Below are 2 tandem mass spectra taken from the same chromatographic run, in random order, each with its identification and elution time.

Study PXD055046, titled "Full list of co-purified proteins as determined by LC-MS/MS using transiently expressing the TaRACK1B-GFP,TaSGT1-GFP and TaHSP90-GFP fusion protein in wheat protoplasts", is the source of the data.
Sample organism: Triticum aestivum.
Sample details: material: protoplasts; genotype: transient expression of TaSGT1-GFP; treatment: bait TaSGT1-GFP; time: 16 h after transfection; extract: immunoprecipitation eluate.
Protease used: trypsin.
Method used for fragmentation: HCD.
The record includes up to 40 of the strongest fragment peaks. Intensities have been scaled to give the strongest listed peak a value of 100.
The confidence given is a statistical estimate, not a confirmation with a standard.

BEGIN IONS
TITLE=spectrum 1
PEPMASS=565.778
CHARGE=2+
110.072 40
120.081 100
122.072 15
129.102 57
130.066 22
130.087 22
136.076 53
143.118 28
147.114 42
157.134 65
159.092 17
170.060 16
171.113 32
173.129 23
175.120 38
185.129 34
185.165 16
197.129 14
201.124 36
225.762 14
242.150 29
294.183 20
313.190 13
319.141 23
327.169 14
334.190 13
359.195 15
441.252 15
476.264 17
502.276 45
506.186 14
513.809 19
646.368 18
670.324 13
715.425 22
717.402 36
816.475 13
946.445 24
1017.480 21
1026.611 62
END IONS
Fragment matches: 120.08 Imm-F, 129.10 y1-H2O, 130.09 y1-NH3, 147.11 y1, 157.13 a2, 185.13 b2, 294.18 y2, 441.25 y3, 670.32 y5, 946.45 y7, 1017.48 y8
Proposed peptide: IAFENDFFK
Reliability: 99%
Other possibilities: nothing close
Recorded at 50.4 min

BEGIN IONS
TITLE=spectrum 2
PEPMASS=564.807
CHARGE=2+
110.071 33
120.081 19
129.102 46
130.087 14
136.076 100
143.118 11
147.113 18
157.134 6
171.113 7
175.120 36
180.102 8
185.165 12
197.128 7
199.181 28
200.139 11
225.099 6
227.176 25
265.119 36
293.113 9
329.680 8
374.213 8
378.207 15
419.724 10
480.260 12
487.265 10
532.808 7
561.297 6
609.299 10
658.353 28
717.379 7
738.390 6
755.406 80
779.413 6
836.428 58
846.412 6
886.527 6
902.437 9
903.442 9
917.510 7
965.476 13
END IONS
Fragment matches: 175.12 y1, 199.18 a2, 227.18 b2, 329.68 y6^2+, 374.21 b3, 378.21 y7^2+, 532.81 parent-CH4SO^2+, 561.30 y5, 658.35 y6, 755.41 y7, 902.44 y8, 903.44 y8 iso1
Proposed peptide: IIM[Oxidation]PPSALDR
Reliability: 99%
Other possibilities: nothing close
Likely interfering peptide: YEGGLEAFSR (2+, m/z 564.77): 293.11 b2, 480.26 y4, 609.30 y5, 836.43 y8, 965.48 y9
Recorded at 33.9 min